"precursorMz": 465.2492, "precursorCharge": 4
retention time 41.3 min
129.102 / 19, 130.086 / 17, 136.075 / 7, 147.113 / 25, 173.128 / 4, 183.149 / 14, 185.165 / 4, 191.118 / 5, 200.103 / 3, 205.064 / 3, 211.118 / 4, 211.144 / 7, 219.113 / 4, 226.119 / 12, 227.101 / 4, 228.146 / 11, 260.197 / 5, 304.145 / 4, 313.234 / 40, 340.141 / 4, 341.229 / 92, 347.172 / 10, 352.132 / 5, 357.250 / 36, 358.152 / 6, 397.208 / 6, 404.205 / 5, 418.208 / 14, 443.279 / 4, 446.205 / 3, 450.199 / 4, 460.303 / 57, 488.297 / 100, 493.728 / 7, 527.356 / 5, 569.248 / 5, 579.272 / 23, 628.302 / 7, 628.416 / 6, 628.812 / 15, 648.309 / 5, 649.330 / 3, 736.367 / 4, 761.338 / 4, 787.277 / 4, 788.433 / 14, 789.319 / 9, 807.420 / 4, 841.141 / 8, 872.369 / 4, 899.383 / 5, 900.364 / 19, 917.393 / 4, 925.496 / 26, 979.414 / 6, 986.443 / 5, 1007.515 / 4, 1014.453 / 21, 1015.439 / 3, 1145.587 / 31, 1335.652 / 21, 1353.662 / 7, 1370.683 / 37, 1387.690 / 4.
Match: RALFPQGYHC(cam)TGLPIK
Chance of being right: 0.99
Mods: carbamidomethylation on C10
Monoisotopic mass: 1856.9720 Da
Precursor mass error: -2.3 ppm
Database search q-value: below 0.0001
Measured neutral mass: 1856.968 Da
Stretches of unproven order: R1-A2, P5-Q6, G7-Y8, C10-T11, G12-L13
Fragment matches: 129.102 y1-H2O, 130.086 y1-NH3, 136.075 imm Y, 147.113 y1, 183.149 internal-LP-CO, 211.118 b2-NH3, 211.144 internal-LP, 226.119 internal-PQ, 228.146 b2, 260.197 y2, 313.234 a3, 341.229 b3, 357.250 y3, 358.152 internal-GYH, 446.205 internal-PQGY, 460.303 a4, 488.297 b4, 527.356 y5, 628.812 y11-NH3(2+), 788.433 y7, 925.496 y8, 1145.587 y10, 1353.662 y12-NH3, 1370.683 y12

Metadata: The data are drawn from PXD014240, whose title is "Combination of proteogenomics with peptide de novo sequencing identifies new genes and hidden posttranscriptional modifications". Organism: Sordaria macrospora. Recorded for this sample: strain: R19027 (wild type); genotype: wild type; genome: PRJNA391581; material: mycelium; time: 7 days; medium: BMM liquid medium; method: trypsin digestion, pH 8. Proteolysis: trypsin.